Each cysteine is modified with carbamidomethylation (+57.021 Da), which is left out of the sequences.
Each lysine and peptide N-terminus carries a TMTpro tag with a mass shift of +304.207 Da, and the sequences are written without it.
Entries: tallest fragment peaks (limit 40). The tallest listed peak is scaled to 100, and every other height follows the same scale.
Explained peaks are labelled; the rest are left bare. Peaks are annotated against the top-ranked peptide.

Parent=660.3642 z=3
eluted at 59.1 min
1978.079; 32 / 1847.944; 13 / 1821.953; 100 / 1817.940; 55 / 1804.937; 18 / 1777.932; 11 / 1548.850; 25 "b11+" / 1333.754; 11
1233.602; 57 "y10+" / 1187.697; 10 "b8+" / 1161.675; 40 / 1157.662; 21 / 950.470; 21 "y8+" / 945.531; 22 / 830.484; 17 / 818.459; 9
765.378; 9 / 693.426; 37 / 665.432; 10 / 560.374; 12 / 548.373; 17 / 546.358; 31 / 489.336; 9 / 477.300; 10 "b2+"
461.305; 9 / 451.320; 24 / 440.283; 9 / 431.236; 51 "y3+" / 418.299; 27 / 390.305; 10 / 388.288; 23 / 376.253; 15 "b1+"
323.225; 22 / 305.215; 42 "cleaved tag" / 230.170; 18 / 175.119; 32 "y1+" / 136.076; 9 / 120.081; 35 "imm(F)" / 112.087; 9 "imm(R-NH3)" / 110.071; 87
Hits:
1. ATIRPWGTFVDQQR (confidence 99%)
Modified residues: only the fixed ones
Calculated mass: 1978.0709 Da
Mass error: -0.1 ppm
Intensity explained: 30%
Cleavages seen: 7 of 13
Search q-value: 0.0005
Source protein: Prenylated Rab acceptor protein 1 (Rabac1, O35394)
Neutral mass: 1978.071 Da
Order not fixed by the main ion series: I3-R4, P5-W6, G7-T8, F9-D11

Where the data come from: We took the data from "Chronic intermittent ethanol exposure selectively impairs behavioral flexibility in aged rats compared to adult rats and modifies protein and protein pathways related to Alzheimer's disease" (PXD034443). Sample species: Rattus norvegicus. Sample conditions: material: hippocampus; time: young adult (8 weeks old at start); tmt mix: ethanol gavage and water gavage rats; fraction: 13. Digest: trypsin. Measurements were performed with Q Exactive HF as the instrument.